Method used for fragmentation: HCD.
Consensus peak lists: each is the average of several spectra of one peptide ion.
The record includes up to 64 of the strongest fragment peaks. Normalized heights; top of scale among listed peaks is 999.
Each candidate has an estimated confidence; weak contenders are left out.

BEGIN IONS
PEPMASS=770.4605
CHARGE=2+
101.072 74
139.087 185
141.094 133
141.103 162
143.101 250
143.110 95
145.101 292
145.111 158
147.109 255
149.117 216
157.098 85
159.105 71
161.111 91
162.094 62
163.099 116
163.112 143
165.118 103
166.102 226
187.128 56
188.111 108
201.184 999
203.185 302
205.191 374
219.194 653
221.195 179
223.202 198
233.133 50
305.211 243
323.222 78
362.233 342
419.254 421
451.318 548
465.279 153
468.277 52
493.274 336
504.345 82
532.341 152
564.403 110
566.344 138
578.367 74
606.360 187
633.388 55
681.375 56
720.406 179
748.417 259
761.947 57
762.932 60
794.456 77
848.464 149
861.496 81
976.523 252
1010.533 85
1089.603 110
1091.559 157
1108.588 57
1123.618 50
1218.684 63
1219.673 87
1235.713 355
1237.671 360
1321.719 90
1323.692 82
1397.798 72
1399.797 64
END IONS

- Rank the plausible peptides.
  (itraq8)-GMLNQQLK(itraq8) 99%

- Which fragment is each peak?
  {"451.318": "y1", "362.233": "b1", "493.274": "b2", "976.523": "b6", "305.211": "whole tag", "606.360": "b3", "720.406": "b4", "465.279": "a2", "848.464": "b5", "1089.603": "b7", "564.403": "y2", "101.072": "imm. Q", "578.367": "a3", "761.947": "parent-17^2"}